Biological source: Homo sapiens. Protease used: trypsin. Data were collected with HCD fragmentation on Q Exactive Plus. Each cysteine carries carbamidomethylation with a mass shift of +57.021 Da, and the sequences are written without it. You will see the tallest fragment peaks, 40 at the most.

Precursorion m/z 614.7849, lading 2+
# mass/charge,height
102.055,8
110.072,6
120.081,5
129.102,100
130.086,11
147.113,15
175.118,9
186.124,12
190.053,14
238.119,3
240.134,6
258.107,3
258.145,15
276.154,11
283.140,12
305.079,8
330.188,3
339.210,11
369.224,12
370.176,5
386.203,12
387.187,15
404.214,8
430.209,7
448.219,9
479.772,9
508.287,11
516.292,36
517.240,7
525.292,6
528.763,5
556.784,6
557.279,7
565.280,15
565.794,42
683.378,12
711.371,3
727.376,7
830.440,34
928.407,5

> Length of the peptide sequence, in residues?
Length: 10 residues.

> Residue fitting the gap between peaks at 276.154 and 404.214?
Gap of 128.060 observed, consistent with residue mass 128.059 for glutamine (Q).

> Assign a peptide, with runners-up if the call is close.
1. DGKFS[+79.9663]PIQEK (prob. 0.99)

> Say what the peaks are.
147.113 (y1), 276.154 (y2), 404.214 (y3), 928.407 (y7), 528.763 (y8 2+), 557.279 (y9 2+), 448.219 (b4), 129.102 (y1-H2O), 130.086 (y1-NH3), 258.145 (y2-H2O), 386.203 (y3-H2O), 387.187 (y3-NH3), 683.378 (y6-H3PO4), 830.440 (y7-H3PO4), 479.772 (y8-H3PO4 2+), 508.287 (y9-H3PO4 2+), 283.140 (b3-H2O), 430.209 (b4-H2O), 517.240 (b5-H3PO4), 727.376 (b7-H3PO4), 565.794 (precursor-H3PO4 2+), 186.124 (int. GK), 258.107 (int. QE), 102.055 (E immonium), 120.081 (F immonium)

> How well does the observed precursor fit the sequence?
The calculated m/z equals 614.7841; accordingly, the error equals +1.3 ppm.

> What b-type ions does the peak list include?
b4.

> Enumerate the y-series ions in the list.
y1, y2, y3, y7, y8 and y9.

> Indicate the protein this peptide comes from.
Mitotic checkpoint serine/threonine-protein kinase BUB1 (BUB1, O43683), residues 651 to 660.